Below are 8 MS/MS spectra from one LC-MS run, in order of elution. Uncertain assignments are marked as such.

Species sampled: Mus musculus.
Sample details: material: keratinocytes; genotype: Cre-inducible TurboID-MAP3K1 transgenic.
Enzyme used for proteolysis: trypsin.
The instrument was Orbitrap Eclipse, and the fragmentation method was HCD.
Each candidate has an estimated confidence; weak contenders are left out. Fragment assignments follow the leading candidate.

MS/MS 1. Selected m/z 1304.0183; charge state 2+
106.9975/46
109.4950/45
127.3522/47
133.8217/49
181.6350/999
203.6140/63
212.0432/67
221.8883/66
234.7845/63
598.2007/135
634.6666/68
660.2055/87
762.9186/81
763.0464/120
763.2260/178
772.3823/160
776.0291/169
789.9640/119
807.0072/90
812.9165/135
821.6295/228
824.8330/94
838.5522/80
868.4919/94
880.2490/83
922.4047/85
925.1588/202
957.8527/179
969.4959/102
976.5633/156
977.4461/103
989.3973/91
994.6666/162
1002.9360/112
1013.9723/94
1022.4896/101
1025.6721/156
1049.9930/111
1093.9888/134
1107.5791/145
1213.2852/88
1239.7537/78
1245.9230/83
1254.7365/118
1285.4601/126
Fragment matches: nothing assigned
Rank 1: unknown

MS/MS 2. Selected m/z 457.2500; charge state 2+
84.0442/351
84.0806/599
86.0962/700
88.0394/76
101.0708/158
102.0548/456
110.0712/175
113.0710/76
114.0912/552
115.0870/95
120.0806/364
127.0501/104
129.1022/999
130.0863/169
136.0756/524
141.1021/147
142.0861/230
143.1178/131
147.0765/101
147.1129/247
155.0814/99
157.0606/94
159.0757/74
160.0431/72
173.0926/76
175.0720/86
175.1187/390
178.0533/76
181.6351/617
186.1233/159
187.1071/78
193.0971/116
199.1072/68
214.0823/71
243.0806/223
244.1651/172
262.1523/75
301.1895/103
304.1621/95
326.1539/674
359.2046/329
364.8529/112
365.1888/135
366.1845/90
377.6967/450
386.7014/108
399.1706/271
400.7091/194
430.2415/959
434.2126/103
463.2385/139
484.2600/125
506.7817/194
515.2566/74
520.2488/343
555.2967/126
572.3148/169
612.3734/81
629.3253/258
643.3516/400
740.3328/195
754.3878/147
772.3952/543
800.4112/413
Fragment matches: nothing assigned
Rank 1: no peptide assigned

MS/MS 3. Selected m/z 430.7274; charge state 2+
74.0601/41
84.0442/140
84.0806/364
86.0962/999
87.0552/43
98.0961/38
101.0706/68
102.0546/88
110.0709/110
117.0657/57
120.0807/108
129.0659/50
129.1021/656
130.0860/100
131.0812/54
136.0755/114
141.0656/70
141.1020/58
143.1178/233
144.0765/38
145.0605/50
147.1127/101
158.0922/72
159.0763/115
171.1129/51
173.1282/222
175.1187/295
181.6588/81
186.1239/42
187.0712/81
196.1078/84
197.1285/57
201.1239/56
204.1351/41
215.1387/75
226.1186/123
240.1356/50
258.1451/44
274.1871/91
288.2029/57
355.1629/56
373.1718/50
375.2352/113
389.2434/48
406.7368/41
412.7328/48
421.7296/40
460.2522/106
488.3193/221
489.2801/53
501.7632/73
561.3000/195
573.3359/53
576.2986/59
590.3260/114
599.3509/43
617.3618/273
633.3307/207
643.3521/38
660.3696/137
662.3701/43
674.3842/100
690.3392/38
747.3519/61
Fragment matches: imm. L/I (86.0962) | y1 (175.1187) | y5 (561.3000) | imm. E-18 (84.0442) | a2 (159.0763) | y4 (460.2522) | y6 (674.3842) | y2 (274.1871) | imm. E (102.0546) | b2 (187.0712) | y1-17 (158.0922) | imm. T (74.0601)
Rank 1: GEITGEVR
Probability: 0.40
Alternatives: GELTGEVR [0.40]
These differ only by I and L, which have the same mass.

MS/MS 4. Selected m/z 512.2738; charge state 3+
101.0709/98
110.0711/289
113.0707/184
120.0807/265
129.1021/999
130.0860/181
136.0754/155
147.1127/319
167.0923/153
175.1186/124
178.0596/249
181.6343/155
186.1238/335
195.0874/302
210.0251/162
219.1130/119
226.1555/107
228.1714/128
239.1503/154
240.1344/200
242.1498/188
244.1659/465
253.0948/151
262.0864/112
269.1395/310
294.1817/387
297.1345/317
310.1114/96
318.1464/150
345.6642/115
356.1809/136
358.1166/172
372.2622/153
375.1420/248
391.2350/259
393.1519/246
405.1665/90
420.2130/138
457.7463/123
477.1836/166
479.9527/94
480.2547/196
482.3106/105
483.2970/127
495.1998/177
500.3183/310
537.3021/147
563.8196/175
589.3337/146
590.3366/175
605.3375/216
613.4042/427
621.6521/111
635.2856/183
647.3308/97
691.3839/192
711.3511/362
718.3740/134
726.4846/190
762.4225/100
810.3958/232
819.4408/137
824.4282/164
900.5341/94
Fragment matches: nothing assigned
Rank 1: none found

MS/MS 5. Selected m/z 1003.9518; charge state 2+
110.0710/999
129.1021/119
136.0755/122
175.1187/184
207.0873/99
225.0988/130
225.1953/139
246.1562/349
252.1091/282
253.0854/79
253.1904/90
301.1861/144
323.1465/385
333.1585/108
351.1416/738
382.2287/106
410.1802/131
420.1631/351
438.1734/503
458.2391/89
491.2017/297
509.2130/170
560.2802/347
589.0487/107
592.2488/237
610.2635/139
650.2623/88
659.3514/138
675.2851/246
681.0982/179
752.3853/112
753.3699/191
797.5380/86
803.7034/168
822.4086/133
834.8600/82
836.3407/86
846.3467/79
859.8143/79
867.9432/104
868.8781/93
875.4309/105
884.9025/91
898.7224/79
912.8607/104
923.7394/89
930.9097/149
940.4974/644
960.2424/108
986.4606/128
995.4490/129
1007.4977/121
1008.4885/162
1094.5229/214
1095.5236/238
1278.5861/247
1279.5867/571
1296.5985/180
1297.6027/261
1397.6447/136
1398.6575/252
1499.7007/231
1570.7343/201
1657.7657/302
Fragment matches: nothing assigned
Rank 1: not identified

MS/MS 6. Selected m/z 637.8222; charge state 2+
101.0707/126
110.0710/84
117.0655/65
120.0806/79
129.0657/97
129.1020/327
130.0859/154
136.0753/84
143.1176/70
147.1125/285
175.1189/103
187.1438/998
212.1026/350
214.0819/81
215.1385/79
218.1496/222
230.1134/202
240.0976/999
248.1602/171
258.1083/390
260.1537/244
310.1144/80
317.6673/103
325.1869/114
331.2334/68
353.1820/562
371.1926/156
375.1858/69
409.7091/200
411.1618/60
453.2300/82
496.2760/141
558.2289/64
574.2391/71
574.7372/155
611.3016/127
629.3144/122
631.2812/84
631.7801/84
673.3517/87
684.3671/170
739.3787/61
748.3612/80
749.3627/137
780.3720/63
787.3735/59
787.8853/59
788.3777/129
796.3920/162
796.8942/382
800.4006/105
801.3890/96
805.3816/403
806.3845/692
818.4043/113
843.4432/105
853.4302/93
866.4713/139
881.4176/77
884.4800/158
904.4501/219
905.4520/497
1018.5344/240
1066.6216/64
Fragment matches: nothing assigned
Rank 1: unidentified

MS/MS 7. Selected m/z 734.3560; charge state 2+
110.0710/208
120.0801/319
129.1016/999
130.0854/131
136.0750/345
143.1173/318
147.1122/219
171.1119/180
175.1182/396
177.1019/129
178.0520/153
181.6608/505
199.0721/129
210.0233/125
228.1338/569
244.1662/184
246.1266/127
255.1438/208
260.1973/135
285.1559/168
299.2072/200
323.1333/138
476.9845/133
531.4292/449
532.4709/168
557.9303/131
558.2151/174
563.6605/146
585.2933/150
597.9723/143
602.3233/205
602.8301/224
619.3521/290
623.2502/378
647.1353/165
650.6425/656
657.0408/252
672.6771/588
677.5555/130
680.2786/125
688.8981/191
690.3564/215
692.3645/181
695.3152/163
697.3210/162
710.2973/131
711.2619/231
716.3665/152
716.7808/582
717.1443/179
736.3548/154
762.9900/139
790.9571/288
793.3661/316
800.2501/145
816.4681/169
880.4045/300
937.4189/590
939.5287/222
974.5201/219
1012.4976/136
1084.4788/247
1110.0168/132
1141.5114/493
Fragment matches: nothing assigned
Rank 1: unassigned

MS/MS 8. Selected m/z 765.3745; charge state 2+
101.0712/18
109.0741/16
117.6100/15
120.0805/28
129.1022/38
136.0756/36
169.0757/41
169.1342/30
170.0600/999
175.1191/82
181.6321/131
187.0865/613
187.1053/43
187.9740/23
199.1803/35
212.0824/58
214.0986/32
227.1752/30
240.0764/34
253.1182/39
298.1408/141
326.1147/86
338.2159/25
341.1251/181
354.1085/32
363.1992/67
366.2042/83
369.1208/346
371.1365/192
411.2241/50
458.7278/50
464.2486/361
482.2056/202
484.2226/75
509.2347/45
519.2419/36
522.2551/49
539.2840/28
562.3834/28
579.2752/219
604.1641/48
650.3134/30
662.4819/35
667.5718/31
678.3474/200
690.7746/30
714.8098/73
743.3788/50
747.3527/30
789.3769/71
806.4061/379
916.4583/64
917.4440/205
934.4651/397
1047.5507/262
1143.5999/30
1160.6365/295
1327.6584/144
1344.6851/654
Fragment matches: nothing assigned
Rank 1: no confident match